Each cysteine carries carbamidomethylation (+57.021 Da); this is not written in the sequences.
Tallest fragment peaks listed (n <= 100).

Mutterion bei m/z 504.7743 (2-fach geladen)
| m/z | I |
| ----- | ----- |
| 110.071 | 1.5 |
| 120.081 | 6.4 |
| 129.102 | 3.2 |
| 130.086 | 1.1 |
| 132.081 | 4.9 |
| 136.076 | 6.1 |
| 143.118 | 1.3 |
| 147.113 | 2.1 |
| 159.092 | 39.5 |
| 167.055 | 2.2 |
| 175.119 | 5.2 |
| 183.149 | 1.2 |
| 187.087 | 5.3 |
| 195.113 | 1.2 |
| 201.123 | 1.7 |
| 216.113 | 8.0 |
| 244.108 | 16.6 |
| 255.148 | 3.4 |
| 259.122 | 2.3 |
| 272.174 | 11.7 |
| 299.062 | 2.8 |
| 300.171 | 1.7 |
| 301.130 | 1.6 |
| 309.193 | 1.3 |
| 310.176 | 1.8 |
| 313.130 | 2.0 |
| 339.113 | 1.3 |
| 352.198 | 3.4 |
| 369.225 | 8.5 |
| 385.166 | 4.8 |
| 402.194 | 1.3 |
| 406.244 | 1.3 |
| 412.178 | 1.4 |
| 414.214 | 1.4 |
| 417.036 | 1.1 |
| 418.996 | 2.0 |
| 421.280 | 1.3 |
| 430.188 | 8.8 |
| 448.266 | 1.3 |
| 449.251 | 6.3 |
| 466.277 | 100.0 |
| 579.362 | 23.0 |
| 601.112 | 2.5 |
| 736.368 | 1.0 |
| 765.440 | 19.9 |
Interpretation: GWWLPPPR (confident, 99%)
Error: -0.1 ppm | Protein match: SHSP domain-containing protein (g.19458, A0A1B6FGQ6) | Cleavage: one end was not made by the enzyme | Residues the ladder does not order: G1-W2
Assigned peaks: {"y1 +R": 175.12, "y2 +P": 272.17, "y3 +P": 369.23, "y4 +P": 466.28, "y5 +L": 579.36, "y6 +W": 765.44, "b2 +GW": 244.11, "b3 +W": 430.19, "y2-NH3": 255.15, "y3-NH3": 352.20, "y4-H2O": 448.27, "y4-NH3": 449.25, "b3-H2O": 412.18, "a2": 216.11, "a3": 402.19, "PP internal": 195.11, "WL internal": 300.17, "Imm-W": 159.09}

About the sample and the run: Experimental condition: organism: Cuerna striata; material: spermatostyles (pooled from several males); extract: SDS-PAGE gel slice, in-gel tryptic digest; fraction: gel slice 4. The peptides result from digestion with trypsin. Spectrometer: Orbitrap Fusion Lumos.